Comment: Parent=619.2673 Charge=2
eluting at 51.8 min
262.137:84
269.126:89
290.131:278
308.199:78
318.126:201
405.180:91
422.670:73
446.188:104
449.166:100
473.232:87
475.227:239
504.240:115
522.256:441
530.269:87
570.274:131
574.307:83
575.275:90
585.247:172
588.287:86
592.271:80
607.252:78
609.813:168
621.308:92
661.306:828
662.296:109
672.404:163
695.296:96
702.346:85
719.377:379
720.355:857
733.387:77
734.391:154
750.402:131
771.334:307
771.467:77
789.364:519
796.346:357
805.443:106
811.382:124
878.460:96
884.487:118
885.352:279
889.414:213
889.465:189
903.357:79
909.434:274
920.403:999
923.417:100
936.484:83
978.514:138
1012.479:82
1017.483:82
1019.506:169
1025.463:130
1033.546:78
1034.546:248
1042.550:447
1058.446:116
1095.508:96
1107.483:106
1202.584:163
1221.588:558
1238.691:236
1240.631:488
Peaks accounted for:
m/z 920.40: y7
m/z 661.31: y5
m/z 789.36: y6
m/z 290.13: a2
m/z 475.23: y4
m/z 318.13: b2
m/z 446.19: internal WMQ
m/z 449.17: b3
Candidates, best first:
1. MWMQWGDQR, 0.95
PTMs: none
Elemental formula: C54H76N16O14S2
Monoisotopic mass: 1236.5168 Da
Mass error: +2.6 ppm
Matched intensity: 25%
Bond coverage: 4 of 8
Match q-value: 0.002
Measured neutral mass: 1236.520 Da

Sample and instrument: Taxonomy: Adineta vaga. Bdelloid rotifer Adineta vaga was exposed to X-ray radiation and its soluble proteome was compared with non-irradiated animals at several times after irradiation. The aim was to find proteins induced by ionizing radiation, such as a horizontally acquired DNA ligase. Conditions of this sample: material: whole animal soluble protein extract. Protein cleavage by trypsin. Instrument = timsTOF Pro.